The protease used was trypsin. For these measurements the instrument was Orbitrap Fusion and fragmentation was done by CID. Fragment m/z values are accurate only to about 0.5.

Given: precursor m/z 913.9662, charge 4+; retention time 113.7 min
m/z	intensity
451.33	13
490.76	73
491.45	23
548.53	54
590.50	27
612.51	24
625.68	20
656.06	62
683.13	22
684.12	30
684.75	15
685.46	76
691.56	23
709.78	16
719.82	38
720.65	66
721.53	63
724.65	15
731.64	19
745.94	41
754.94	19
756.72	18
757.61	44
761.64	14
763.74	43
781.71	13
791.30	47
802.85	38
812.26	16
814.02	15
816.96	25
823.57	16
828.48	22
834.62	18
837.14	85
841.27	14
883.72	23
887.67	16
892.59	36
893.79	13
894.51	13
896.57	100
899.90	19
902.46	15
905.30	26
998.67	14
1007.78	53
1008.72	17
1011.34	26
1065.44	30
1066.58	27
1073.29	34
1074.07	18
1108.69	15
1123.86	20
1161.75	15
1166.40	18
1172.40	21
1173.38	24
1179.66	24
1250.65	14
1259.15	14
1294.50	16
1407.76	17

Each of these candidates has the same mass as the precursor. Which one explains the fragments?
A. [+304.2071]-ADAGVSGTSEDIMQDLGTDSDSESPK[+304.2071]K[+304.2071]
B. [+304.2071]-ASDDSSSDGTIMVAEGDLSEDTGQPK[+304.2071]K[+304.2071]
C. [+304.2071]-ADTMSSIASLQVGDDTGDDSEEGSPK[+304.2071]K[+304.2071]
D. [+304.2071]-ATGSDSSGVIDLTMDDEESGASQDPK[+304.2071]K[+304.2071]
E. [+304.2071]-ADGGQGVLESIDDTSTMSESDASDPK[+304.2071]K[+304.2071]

Selected: D, [+304.2071]-ATGSDSSGVIDLTMDDEESGASQDPK[+304.2071]K[+304.2071].

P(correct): 0.99
Matched peaks:
451.33 y1
883.72 y2
490.76 y3 2+
548.53 y4 2+
612.51 y5 2+
656.06 y6 2+
691.56 y7 2+
763.74 y9 2+
1007.78 y13 2+
1073.29 y14 2+
1123.86 y15 2+
896.57 y19 3+
823.57 b6
1179.66 b10
1407.76 b12
754.94 b13 2+
1172.40 b21 2+
745.94 b13-H2O 2+
1294.50 b11 or y18 2+